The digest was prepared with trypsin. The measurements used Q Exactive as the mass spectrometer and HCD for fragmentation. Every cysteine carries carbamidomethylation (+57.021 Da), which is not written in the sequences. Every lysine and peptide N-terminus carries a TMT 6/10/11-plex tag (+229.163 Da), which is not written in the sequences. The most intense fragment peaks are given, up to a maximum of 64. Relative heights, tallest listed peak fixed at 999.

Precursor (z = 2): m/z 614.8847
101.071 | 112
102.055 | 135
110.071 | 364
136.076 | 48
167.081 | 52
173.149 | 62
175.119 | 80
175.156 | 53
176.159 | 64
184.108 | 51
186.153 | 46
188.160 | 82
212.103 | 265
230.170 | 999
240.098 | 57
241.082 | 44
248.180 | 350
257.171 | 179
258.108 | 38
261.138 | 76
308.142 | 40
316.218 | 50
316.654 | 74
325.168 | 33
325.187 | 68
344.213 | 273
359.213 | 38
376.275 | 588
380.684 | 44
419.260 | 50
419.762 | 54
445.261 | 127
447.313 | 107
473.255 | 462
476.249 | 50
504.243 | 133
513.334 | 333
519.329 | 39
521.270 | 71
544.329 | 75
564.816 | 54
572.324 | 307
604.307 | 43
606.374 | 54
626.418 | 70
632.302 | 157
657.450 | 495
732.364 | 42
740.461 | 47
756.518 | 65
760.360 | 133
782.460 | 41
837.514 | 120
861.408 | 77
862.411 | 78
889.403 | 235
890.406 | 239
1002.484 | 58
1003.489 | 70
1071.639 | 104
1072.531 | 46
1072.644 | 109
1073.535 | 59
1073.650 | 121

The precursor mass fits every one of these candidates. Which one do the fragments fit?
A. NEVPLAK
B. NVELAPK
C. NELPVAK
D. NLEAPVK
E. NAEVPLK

A fits best. b and y ions matched in the spectrum: 8 for A, 4 for B, 6 for C, 2 for D and 2 for E.

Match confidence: 98%
Interpreted peaks: y_1+ (376.28), y_2+ (447.31), y_4+ (657.45), y_5+ (756.52), b_1+ (344.21), b_2+ (473.26), b_3+ (572.32), b_5+ (782.46), a_1+ (316.22), a_2+ (445.26), a_3+ (544.33), parent-NH3++ (606.37), imm E (102.06), tag ion (230.17)
Likely co-fragmented peptide: NCQQELPNLHK, charge 3, m/z 613.67; its peaks: b_2+ (504.24), y_2+ (513.33), y_3+ (626.42), b_3+ (632.30), y_4+ (740.46), b_4+ (760.36), y_5+ (837.51), b_5+ (889.40), b_6+ (1002.48)